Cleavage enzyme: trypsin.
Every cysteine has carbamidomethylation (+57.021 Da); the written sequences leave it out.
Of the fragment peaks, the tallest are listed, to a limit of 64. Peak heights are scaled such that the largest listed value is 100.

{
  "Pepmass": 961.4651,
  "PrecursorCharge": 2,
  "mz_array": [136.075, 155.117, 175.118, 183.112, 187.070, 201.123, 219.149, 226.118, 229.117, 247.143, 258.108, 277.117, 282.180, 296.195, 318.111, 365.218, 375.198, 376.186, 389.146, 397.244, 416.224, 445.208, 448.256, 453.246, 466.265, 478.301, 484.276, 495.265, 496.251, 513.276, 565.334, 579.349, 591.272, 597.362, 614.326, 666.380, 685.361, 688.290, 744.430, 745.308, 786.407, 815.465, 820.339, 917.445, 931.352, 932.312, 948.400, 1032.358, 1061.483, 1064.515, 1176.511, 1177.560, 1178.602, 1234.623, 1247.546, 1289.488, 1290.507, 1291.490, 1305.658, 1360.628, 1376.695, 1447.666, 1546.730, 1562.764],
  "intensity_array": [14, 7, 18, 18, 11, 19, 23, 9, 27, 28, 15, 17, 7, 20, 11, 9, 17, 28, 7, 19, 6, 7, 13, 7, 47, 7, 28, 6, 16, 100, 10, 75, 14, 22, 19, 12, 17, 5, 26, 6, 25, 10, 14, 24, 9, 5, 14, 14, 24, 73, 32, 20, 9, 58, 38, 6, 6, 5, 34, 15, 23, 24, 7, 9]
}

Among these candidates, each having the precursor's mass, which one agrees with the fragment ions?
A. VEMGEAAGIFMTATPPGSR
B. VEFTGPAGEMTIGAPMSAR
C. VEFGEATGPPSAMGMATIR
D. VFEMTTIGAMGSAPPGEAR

A

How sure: confident
What each peak is: 175.118 y1, 201.123 a2, 229.117 b2, 258.108 int GEA, 318.111 int EMG, 389.146 int MGEA, 416.224 y4, 495.265 y5-H2O, 496.251 y5-NH3, 513.276 y5, 614.326 y6, 685.361 y7, 688.290 b7, 786.407 y8, 917.445 y9, 1064.515 y10, 1234.623 y12, 1305.658 y13, 1376.695 y14, 1562.764 y16